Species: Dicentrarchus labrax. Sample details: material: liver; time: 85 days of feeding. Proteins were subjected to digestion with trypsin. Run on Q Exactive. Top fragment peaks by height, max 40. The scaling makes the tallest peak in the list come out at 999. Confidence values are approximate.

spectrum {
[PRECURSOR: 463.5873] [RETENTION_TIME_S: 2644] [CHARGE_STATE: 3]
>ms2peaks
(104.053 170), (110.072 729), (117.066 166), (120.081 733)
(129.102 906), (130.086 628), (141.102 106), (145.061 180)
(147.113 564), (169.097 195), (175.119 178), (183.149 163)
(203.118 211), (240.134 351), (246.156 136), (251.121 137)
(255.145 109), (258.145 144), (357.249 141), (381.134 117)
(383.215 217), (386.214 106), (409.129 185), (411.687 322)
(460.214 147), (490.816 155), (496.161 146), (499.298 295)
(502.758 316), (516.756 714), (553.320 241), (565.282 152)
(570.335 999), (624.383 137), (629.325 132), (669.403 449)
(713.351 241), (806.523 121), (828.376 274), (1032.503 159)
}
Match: C(+57.02)Q(-17.03)HSLGRPLPLK
Confidence: 0.75
Precursor neutral mass: 1387.740 Da
Interpreted peaks: 110.072: H immonium, 129.102: y1-H2O, 130.086: y1-NH3, 147.113: y1, 240.134: internal-SLG-H2O, 258.145: internal-SLG, 357.249: y3, 381.134: a3, 409.129: b3, 411.687: b7^2, 460.214: b8^2, 490.816: y9^2, 496.161: b4, 516.756: b9^2, 565.282: b10^2, 1032.503: b9